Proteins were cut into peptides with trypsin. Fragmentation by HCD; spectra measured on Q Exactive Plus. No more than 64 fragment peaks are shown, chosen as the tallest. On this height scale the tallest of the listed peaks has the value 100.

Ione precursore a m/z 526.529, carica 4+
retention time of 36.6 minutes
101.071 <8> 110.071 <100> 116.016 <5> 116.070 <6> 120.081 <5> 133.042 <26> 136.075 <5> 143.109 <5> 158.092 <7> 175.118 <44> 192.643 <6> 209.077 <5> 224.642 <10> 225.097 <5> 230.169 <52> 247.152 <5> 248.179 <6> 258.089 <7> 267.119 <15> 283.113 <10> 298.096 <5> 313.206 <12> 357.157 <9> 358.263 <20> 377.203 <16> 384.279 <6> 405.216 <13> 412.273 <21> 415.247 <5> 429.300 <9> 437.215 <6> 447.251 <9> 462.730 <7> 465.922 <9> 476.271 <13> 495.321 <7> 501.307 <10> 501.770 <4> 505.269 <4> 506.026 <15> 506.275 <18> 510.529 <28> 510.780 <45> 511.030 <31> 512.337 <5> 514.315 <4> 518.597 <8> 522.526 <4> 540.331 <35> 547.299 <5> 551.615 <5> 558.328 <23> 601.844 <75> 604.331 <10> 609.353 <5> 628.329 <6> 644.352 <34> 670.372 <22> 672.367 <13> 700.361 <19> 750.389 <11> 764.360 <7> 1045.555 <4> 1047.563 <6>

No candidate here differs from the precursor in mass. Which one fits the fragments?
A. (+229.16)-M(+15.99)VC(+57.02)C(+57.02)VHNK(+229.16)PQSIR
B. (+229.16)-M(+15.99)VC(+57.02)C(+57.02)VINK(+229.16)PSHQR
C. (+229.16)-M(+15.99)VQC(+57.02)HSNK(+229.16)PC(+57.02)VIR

C fits best.

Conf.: very strong
Explained peaks:
| m/z | ion |
|---|---|
| 110.07 | Imm-H |
| 601.84 | y8++ |
| 230.17 | whole tag |
| 510.78 | precursor-CH4SO++++ isotope |
| 175.12 | y1 |
| 540.33 | b3-CH4SO |
| 644.35 | y5 |
| 511.03 | precursor-CH4SO++++ 2nd isotope |
| 510.53 | precursor-CH4SO++++ |
| 133.04 | Imm-C(cam) |
| 558.33 | y7++ |
| 670.37 | y9++ |
| 412.27 | b2-CH4SO |
| 700.36 | b4-CH4SO |
| 377.20 | b1 |
| 476.27 | b2 |
| 750.39 | y10++ |
| 501.31 | y6++ |
| 604.33 | b3 |
| 447.25 | y9+++ |
| 357.16 | internal PC(+57.02)V |
| 101.07 | Imm-Q |
| 764.36 | b4 |
| 158.09 | y1-NH3 |
| 258.09 | internal PC(+57.02) |
| 225.10 | internal HS |
| 298.10 | internal C(+57.02)H |
| 547.30 | y4 |